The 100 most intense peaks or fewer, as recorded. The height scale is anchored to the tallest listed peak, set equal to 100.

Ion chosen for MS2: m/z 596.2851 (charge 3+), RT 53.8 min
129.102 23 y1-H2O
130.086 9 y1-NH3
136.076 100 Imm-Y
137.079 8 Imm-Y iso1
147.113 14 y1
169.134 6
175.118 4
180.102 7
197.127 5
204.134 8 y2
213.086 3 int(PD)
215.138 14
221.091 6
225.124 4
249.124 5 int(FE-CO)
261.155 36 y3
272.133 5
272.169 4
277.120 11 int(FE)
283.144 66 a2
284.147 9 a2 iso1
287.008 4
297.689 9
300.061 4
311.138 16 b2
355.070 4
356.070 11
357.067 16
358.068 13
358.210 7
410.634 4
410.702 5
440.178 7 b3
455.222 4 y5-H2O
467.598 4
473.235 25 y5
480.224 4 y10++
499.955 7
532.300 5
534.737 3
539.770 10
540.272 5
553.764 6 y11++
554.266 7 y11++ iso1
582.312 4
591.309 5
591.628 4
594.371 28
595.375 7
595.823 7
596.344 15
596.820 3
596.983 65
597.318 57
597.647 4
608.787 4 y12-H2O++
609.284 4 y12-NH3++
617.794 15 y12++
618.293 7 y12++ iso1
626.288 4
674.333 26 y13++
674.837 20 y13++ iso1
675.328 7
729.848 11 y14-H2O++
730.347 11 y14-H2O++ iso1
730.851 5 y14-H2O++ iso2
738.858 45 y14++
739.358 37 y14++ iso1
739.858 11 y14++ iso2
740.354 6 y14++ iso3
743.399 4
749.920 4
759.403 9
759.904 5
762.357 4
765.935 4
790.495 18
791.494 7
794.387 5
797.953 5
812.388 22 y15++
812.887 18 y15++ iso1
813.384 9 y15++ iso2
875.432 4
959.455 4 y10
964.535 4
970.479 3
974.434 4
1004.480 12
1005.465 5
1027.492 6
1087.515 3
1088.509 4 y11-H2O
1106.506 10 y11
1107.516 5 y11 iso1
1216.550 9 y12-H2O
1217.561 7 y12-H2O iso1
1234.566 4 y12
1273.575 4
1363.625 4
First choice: YFEIQFSRGGEPDGGK
Certainty: almost certain
Modifications: none | Calculated monoisotopic mass: 1785.8322 Da | Backbone bonds with an ion: 10 of 15 | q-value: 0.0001 | Protein match: Unconventional myosin-If (Myo1f, P70248) | Location: 171-186 | Organism: Mus musculus | Stretches of unproven order: S7-E11, P12-D13

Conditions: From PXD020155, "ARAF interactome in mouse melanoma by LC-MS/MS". Sample source (organism): Mus musculus. Digest: trypsin. MS instrument: Q Exactive HF-X | fragmentation: HCD.